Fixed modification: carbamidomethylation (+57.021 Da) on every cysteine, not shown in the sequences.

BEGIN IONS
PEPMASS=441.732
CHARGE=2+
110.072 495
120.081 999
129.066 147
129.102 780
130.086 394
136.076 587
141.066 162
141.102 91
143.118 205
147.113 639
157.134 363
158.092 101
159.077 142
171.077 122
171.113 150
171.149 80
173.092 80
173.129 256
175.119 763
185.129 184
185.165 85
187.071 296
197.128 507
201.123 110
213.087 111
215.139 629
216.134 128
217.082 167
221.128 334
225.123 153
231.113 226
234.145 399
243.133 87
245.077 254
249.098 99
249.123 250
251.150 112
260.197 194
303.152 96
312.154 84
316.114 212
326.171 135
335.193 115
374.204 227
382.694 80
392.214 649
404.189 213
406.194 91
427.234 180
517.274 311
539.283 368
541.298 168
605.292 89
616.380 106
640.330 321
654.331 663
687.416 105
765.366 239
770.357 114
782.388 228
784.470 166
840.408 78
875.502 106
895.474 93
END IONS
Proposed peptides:
- ELTFGTSK [very strong]
Modified residues: none; Molecular formula: C39H63N9O14; Backbone bonds with an ion: 6 of 7; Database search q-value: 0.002; Residues the ladder does not order: E1-L2
Annotated peaks: {"y1": 147.113, "y2": 234.145, "y3": 335.193, "y4": 392.214, "y5": 539.283, "y6": 640.330, "b2": 243.133, "y1-H2O": 129.102, "y1-NH3": 130.086, "y2-H2O": 216.134, "y4-H2O": 374.204, "y6-NH3 2+": 312.154, "b2-H2O": 225.123, "b3-H2O": 326.171, "a2": 215.139, "imm. F": 120.081}

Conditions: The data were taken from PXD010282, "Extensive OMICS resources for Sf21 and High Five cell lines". Species listed for the study: Spodoptera frugiperda and Trichoplusia ni. Recorded for this sample: strain: Sf21; material: cells; extract: tryptic peptides, high pH reversed-phase prefractionated; method: MaxQuant Andromeda peak list, HCD FTMS. The digest was prepared with trypsin. Note that fragments of known charge are reported as if singly charged.